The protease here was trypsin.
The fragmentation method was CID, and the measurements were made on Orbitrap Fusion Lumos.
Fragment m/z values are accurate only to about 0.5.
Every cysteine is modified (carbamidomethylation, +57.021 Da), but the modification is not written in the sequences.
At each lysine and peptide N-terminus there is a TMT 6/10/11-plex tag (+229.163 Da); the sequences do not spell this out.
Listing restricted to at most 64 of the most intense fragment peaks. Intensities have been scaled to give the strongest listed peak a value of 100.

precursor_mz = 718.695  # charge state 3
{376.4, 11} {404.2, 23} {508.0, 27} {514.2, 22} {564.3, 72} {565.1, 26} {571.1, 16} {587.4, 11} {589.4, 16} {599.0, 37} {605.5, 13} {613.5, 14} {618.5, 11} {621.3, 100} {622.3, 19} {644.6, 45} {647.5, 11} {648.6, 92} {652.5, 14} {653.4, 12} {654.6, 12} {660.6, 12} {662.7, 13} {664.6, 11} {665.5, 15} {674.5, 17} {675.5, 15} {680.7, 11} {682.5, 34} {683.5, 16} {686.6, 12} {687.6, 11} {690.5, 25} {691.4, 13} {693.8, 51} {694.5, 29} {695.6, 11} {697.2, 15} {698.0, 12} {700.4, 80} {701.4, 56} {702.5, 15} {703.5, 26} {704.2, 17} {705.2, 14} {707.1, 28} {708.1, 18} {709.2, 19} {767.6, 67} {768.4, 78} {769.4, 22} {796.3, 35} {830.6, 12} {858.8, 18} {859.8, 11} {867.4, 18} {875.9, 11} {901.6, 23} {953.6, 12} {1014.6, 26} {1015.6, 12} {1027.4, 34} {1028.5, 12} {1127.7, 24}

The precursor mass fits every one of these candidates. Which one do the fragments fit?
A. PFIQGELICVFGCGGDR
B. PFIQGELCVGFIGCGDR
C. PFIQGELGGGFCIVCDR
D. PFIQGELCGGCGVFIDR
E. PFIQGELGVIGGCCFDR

Select A (PFIQGELICVFGCGGDR). Matches (b and y ions) = 13 for A, 6 for B, 7 for C, 5 for D and 5 for E.

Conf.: firm
Peaks accounted for: 404.2 is y4; 514.2 is y9²⁺; 564.3 is y5; 565.1 is y5 13C; 571.1 is y10²⁺; 587.4 is b3; 621.3 is y6; 622.3 is y6 13C; 644.6 is b9²⁺; 693.8 is b10²⁺; 767.6 is b11²⁺; 768.4 is y7; 769.4 is y7 13C; 796.3 is b12²⁺; 867.4 is y8; 875.9 is b13²⁺; 901.6 is b6; 1014.6 is b7; 1015.6 is b7 13C; 1027.4 is y9; 1028.5 is y9 13C; 1127.7 is b8